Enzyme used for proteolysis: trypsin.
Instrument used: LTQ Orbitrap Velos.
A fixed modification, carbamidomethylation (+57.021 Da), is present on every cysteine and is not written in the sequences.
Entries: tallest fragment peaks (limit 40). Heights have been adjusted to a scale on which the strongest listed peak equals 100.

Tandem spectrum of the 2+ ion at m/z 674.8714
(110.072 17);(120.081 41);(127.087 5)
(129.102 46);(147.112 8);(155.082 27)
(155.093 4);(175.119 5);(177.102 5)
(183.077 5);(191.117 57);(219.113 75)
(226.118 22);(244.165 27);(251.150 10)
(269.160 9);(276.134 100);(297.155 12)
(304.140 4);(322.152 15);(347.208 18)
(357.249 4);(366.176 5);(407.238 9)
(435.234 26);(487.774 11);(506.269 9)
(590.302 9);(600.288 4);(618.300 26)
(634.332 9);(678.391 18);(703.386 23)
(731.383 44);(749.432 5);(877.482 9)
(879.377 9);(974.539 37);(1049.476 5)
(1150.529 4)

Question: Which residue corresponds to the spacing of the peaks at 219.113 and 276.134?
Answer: They sit 57.021 apart, and that matches glycine (G) (residue mass 57.021).

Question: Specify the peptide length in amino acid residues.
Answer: 14 residues long.

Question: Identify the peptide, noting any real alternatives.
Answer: AFGVPGAAPSHLPK
Posterior probability: 99%

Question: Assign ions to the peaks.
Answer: 110.072 -> immonium H; 120.081 -> immonium F; 127.087 -> int PG-CO; 129.102 -> y1-H2O; 147.112 -> y1; 155.082 -> int PG; 191.117 -> a2; 219.113 -> b2; 226.118 -> int PGA; 244.165 -> y2; 251.150 -> int HL; 276.134 -> b3; 297.155 -> int PGAA; 304.140 -> int PSH-H2O; 322.152 -> int PSH; 357.249 -> y3; 435.234 -> int PSHL; 487.774 -> y10²⁺; 678.391 -> y6; 749.432 -> y7; 877.482 -> y9; 974.539 -> y10

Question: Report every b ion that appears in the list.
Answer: b2 and b3.

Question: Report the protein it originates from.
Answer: Retroviral-like aspartic protease 1 (ASPRV1, Q53RT3), residues 171 to 184.

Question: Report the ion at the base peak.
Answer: m/z 276.134 corresponds to b3, i.e. the first 3 residues (AFG), charge 1+.

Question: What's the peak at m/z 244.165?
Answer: Assignment for m/z 244.165: y2, i.e. the last 2 residues (PK), charge 1+.